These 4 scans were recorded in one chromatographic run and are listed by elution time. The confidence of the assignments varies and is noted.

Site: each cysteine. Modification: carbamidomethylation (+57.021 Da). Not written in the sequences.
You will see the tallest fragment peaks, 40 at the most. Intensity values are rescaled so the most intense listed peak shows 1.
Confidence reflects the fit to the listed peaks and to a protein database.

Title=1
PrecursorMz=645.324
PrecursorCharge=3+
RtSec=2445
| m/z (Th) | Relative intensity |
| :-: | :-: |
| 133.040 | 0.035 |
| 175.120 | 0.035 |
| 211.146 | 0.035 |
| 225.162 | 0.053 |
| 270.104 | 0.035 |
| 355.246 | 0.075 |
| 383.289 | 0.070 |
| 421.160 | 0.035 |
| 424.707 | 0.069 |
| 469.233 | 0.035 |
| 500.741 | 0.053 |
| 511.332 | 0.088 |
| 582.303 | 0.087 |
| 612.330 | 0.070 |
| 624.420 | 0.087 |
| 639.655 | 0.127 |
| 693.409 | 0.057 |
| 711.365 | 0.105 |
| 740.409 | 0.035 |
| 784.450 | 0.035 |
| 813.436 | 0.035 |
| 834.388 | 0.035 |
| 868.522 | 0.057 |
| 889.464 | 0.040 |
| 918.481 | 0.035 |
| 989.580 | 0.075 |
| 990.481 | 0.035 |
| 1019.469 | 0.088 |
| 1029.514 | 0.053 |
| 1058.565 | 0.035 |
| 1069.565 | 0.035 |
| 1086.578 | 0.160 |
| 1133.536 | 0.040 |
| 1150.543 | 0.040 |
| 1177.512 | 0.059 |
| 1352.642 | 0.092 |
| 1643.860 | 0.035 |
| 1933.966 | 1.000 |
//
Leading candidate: RILQLCMGNHELYMR [near certain, 99%]
Modified residues: only the fixed ones; Elemental formula: C82H136N26O22S3; Species: Mus musculus
Annotation: y1 +R at 175.120; y4 +LYM at 582.303; y6^2 +HE at 424.707; y8 +GN at 1019.469; b4 at 511.332; b5 +L at 624.420; b6 +C at 784.450; b11 at 1352.642; precursor-17^3 at 639.655

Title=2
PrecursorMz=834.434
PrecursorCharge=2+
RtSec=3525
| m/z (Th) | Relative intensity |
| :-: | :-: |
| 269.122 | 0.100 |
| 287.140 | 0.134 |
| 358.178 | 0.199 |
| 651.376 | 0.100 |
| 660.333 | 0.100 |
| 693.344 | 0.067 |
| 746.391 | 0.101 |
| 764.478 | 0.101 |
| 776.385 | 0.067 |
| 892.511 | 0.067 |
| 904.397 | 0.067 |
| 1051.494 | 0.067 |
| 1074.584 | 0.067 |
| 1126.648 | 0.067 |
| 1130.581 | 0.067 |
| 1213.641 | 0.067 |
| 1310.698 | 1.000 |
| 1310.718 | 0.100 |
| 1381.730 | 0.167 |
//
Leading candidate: ASQAPSSFQLLYDLK [very likely, 90%]
Modified residues: none; Elemental formula: C76H118N18O24; Species: Mus musculus
Annotation: y5 at 651.376; y7 +QL at 892.511; y10 +SSF at 1213.641; y11 +P at 1310.698; y12 +A at 1381.730; b3 +ASQ at 287.140; b11 at 1130.581; y13-18^2 at 746.391; b3-18 at 269.122; int(PSSFQL) at 660.333

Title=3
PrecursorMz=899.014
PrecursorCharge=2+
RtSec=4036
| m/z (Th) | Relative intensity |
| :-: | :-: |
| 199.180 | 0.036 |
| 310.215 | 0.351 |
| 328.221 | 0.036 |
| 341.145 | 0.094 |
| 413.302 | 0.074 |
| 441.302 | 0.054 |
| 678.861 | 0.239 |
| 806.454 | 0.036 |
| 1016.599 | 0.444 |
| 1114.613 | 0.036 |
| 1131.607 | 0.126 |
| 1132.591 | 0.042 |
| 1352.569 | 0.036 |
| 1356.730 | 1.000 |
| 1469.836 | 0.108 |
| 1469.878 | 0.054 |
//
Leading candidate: LTIIPQDPILFSGNLR [very likely, 90%]
Modified residues: none; Elemental formula: C83H137N21O23
Annotation: y7 at 806.454; y9 +PI at 1016.599; y10 +D at 1131.607; y12 +PQ at 1356.730; y12^2 at 678.861; y13 +I at 1469.836; b3 +LTI at 328.221; b4 +I at 441.302; b3-18 at 310.215; int(PQD) at 341.145

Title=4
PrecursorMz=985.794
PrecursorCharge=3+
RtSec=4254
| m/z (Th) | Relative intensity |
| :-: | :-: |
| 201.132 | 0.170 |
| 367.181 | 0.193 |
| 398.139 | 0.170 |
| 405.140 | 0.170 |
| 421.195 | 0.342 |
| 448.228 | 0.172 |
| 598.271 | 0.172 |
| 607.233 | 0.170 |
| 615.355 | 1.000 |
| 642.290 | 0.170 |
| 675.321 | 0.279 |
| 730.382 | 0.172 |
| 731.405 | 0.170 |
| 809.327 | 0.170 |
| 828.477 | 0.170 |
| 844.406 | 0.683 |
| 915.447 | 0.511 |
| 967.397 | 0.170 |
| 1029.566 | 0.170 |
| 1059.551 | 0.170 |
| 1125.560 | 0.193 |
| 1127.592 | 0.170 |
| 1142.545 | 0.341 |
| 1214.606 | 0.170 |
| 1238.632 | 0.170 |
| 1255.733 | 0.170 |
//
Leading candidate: SDFEQNGTMGNVCLFLNLANDPTIER [toss-up, 60%]; something unlisted [toss-up, 40%]
Annotation: y5 at 615.355; y6 +D at 730.382; y7 +N at 844.406; y8 +A at 915.447; b5 at 607.233; y10-17 at 1125.560; y11-17 at 1238.632

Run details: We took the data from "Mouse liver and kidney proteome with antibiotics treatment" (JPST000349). The material is from Mus musculus. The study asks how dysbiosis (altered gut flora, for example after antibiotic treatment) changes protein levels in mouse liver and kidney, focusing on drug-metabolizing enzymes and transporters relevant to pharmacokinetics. Conditions of this sample: material: kidney. Protease: trypsin. Spectra were acquired on TripleTOF 5600.